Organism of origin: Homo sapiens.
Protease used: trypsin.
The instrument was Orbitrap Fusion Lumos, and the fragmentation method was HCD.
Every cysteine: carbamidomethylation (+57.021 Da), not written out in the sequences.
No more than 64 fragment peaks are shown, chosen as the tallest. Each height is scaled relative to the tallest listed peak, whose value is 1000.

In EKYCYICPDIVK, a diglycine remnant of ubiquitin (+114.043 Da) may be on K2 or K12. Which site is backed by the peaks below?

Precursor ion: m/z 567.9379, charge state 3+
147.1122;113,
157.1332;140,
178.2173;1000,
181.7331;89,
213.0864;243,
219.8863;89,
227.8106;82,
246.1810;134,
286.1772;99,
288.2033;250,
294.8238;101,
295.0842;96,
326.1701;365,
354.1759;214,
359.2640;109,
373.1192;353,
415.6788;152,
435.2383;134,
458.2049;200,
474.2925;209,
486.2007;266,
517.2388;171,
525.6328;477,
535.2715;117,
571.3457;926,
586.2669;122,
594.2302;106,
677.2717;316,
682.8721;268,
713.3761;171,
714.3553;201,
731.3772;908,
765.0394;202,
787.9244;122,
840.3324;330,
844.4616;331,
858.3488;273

Ion(s) y5 at 571.3457, y6 at 731.3772 and y7 at 844.4616: match for K2, no match for K12. The residue carrying it is K2: EK(gg)YCYICPDIVK.

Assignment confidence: 99%
Ion assignments: 147.1122 [y1], 213.0864 [internal PD], 246.1810 [y2], 286.1772 [y5^2], 326.1701 [internal PDI], 354.1759 [b2-18], 359.2640 [y3], 373.1192 [internal CPD], 474.2925 [y4], 486.2007 [internal ICPD], 517.2388 [b3-18], 571.3457 [y5], 677.2717 [b4-18], 713.3761 [y6-18], 714.3553 [y6-17], 731.3772 [y6], 840.3324 [b5-18], 844.4616 [y7], 858.3488 [b5]